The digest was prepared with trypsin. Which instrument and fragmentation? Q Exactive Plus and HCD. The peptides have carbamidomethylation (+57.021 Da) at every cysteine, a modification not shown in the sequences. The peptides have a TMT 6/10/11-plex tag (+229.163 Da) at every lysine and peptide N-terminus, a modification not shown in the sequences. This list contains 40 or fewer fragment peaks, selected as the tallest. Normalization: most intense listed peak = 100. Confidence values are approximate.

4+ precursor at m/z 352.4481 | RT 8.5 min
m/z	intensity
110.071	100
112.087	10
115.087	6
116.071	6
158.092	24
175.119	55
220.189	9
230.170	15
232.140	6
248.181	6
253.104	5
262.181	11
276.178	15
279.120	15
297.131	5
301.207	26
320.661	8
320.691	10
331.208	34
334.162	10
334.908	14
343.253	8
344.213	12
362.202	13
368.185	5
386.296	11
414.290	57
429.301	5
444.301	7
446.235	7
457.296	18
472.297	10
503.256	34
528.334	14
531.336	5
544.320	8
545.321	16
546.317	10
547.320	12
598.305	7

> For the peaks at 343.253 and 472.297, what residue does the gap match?
A difference of 129.044 is observed; it matches glutamate (E), residue mass 129.043.

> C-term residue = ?
That is arginine (R).

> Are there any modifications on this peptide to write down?
No modification to report.

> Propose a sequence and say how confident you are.
IEVTHQAHSR (confidence 0.99)

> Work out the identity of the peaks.
110.07 is immonium H; 175.12 is y1; 158.09 is y1-NH3; 230.17 is tag ion; 112.09 is immonium R-NH3; 472.30 is b2; 343.25 is b1; 598.31 is y5; 444.30 is a2; 368.19 is y6++

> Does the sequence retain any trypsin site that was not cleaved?
Zero.